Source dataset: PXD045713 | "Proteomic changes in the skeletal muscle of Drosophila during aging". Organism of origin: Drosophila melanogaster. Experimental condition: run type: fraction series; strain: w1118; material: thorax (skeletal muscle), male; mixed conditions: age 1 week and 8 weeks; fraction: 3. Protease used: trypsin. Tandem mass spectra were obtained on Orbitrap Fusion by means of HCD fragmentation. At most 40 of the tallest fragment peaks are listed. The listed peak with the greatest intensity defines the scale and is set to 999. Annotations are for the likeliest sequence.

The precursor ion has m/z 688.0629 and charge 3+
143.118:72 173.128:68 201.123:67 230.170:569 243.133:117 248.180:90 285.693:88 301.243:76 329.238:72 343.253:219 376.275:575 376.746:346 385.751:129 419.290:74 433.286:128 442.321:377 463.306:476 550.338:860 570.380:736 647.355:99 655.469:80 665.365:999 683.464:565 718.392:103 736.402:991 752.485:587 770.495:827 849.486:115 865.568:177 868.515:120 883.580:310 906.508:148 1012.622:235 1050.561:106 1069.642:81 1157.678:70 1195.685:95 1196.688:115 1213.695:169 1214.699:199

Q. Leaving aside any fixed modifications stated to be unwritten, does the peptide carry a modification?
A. Yes, the following: a TMT 6/10/11-plex tag on the N-terminus and a TMT 6/10/11-plex tag on K16.

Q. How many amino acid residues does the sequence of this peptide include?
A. It has 16 residues.

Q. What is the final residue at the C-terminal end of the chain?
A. Lysine, K.

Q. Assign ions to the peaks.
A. 376.275 y1 | 463.306 y2 | 550.338 y3 | 665.365 y4 | 736.402 y5 | 849.486 y6 | 906.508 y7 | 1050.561 y9 | 343.253 b1 | 442.321 b2 | 570.380 b3 | 683.464 b4 | 770.495 b5 | 883.580 b6 | 1012.622 b7 | 1069.642 b8 | 1213.695 b10 | 647.355 y4-H2O | 718.392 y5-H2O | 752.485 b5-H2O | 865.568 b6-H2O | 1195.685 b10-H2O | 655.469 a4 | 173.128 int LS-CO | 201.123 int LS | 243.133 int LE | 230.170 whole tag | 1196.688 b10-H2O M+1 | 1214.699 b10 M+1

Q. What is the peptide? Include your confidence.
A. (tmt)-LVQLSLEGSGLADSSK(tmt)
Probability correct: 0.99

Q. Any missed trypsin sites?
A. Zero missed sites.